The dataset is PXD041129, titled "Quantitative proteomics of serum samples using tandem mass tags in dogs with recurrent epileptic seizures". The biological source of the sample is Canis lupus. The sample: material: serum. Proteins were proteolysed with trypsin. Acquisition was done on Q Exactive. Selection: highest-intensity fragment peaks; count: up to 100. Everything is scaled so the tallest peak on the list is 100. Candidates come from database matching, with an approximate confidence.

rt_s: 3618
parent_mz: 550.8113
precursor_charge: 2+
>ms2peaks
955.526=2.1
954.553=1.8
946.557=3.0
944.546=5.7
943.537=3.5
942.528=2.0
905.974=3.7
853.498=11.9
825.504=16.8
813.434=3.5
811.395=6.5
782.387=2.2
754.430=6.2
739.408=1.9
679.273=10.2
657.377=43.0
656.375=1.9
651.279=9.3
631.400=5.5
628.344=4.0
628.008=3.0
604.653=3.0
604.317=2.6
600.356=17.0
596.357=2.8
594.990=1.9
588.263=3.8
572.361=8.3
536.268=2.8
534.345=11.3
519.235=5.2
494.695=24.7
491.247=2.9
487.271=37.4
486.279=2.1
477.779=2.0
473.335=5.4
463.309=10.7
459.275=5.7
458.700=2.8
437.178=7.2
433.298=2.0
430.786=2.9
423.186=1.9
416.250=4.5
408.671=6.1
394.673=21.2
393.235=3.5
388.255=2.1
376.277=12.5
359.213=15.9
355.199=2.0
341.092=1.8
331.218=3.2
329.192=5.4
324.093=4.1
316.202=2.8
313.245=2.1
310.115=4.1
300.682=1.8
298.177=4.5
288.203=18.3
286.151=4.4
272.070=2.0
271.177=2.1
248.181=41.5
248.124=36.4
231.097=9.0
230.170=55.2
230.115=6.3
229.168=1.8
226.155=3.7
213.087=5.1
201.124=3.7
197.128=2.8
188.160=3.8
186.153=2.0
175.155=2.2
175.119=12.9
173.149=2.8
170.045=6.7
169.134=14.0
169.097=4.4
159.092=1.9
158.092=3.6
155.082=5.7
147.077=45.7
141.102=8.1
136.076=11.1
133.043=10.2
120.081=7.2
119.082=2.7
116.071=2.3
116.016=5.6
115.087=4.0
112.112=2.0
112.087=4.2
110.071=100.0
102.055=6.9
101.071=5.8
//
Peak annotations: immonium Q at 101.071 | immonium E at 102.055 | y1 at 147.077 | y2-H2O at 230.115 | intact tag at 230.170 | y2-NH3 at 231.097 | y2 at 248.124 | PVT internal at 298.177 | a1 at 331.218 | GPVT internal at 355.199 | b1 at 359.213 | a2 at 459.275 | b2 at 487.271 | a3 at 572.361 | b3 at 600.356 | b4 at 657.377 | b5 at 754.430 | a6 at 825.504 | b6 at 853.498 | b7 at 954.553
Call: (tmt)-EQIGPVTQ
Estimated confidence: 50%
Could also be: (tmt)-EQLGPVTQ (confidence 50%)
I/L variants: identical fragment masses.
Observed mass: 1099.608 Da